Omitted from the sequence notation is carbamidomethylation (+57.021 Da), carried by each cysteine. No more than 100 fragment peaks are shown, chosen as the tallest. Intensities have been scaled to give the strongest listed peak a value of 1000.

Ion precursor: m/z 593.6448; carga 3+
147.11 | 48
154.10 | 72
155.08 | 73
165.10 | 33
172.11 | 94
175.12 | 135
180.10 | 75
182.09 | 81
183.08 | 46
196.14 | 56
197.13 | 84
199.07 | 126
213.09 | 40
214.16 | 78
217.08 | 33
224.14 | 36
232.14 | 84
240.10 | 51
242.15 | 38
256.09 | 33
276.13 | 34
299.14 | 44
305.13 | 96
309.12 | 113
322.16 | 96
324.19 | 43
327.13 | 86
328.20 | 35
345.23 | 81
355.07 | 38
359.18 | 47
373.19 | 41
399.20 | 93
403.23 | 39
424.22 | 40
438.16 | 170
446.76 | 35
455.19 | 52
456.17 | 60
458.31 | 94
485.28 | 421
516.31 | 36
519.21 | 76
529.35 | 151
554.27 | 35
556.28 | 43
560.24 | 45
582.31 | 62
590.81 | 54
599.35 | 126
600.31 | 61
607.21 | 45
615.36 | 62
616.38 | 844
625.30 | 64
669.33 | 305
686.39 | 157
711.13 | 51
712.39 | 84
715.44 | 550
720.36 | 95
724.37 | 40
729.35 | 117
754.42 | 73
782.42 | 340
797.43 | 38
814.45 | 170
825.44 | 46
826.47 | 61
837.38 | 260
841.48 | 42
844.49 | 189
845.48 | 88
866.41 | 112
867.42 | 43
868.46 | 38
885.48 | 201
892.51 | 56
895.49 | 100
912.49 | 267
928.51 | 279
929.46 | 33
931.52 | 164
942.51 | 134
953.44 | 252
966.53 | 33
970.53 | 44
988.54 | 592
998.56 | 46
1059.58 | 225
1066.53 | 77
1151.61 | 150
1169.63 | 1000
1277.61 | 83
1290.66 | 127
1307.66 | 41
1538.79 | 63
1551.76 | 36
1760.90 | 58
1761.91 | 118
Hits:
- QLVMQLLSHEDPNVR (99%)
PTMs: none; Calculated mass: 1777.9145 Da; Error: -1.1 ppm; Explained intensity: 13%; Measured neutral mass: 1777.913 Da
Fragment ions: 175.12 y1, 485.28 y4, 729.35 y6, 866.41 y7, 953.44 y8, 1066.53 y9, 1307.66 y11, 242.15 b2, 600.31 b5, 224.14 b2-H2O, 324.19 b3-NH3, 582.31 b5-H2O, 1277.61 b11-NH3, 214.16 a2

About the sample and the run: Recorded for this sample: organism: Cuerna striata; material: spermatostyles (pooled from several males); extract: SDS-PAGE gel slice, in-gel tryptic digest; fraction: gel slice 2. Digestion: trypsin. Recorded on Orbitrap Fusion Lumos.